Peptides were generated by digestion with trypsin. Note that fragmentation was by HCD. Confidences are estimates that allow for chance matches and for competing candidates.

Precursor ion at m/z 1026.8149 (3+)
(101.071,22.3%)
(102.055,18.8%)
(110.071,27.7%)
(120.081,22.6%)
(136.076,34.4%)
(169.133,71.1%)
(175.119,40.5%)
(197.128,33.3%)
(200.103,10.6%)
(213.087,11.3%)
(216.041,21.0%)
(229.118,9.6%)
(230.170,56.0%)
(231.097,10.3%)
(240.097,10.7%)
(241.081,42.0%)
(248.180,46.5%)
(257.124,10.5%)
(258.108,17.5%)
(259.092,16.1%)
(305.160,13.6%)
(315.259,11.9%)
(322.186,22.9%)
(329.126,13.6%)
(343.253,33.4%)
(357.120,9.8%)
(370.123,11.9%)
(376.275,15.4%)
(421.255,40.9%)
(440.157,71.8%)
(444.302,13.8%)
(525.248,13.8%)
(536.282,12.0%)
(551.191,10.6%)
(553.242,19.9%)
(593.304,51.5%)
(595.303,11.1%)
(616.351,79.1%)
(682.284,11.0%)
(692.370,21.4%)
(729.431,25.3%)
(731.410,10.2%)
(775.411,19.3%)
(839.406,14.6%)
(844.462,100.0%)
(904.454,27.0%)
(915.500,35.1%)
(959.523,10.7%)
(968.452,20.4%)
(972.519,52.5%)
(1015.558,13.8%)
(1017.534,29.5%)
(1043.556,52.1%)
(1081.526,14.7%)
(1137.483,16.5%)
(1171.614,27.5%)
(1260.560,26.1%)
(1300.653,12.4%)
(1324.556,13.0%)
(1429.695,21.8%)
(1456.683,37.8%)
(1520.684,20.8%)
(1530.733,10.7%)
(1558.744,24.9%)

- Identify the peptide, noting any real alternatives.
  [+229.1629]-ITGDLDAGAQEEEPVY[+79.9663]IEM[+15.9949]VGDVFR (0.99)

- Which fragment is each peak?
  imm Q 101.071; imm E 102.055; imm F 120.081; imm Y 136.076; PV-CO internal 169.133; y1 175.119; PV internal 197.128; AQ internal 200.103; imm Y(ph) 216.041; DL internal 229.118; cleaved tag 230.170; EE-CO internal 231.097; QE-H2O internal 240.097; EE-H2O internal 241.081; GAQ internal 257.124; QE internal 258.108; EE internal 259.092; y2-NH3 305.160; a1 315.259; y2 322.186; Y[+79.9663]I-CO internal 329.126; b1 343.253; Y[+79.9663]I internal 357.120; y3 421.255; PVY[+79.9663] internal 440.157; b2 444.302; y4 536.282; PVY[+79.9663]I internal 553.242; y5 593.304; b4 616.351; PVY[+79.9663]IE internal 682.284; y6 692.370; b5 729.431; y7-CH4SO 775.411; y7 839.406; b6 844.462; y8-CH4SO 904.454; b7 915.500; y8 968.452; b8 972.519; a9 1015.558; y9-CH4SO 1017.534; b9 1043.556; y9 1081.526; b10 1171.614; y10-CH4SO 1260.560; b11 1300.653; y10 1324.556; b12 1429.695; y12-CH4SO 1456.683; y12 1520.684; b13 1558.744